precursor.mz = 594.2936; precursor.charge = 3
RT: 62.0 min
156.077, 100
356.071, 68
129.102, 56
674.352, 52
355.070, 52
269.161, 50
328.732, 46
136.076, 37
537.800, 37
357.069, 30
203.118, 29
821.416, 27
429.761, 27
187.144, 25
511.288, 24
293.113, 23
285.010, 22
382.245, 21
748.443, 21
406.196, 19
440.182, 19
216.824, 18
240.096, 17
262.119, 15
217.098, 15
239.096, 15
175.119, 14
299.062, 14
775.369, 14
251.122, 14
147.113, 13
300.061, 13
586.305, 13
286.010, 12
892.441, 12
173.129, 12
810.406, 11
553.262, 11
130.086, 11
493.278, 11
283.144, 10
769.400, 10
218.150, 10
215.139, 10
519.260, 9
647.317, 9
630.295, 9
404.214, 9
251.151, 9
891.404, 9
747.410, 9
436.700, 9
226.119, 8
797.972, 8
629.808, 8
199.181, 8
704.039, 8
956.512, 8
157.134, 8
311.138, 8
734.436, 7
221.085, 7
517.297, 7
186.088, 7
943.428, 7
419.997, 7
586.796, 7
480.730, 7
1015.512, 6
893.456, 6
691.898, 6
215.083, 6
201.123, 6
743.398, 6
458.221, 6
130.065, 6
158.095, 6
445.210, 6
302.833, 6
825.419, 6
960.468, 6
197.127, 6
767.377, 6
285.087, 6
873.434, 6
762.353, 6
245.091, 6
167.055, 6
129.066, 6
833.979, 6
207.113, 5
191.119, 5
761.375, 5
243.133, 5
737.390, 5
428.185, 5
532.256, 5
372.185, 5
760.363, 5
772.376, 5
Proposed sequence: FNKEQQNAFYEILH
Confidence: 0.99
Intensity explained: 33%
Protein match: Immunoglobulin G-binding protein A (spa, P38507)
Species: Staphylococcus aureus
Observed mass: 1779.859 Da
Order not shown by the fragments: F1-N2, K3-E4
Fragment matches:
156.077: y1
269.161: y2
382.245: y3
511.288: y4
674.352: y5
821.416: y6
262.119: b2
519.260: b4
647.317: b5
775.369: b6
445.210: b7++
480.730: b8++
251.151: y2-H2O
493.278: y4-H2O
245.091: b2-NH3
630.295: b5-NH3
436.700: b7-NH3++
943.428: b8-NH3
372.185: NKE internal
406.196: YEI internal
440.182: FYE internal
553.262: FYEI internal
136.076: immonium Y

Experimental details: Biological source: Mus musculus. Proteins were proteolysed with trypsin. Precursors were fragmented using HCD; instrument: Q Exactive HF-X.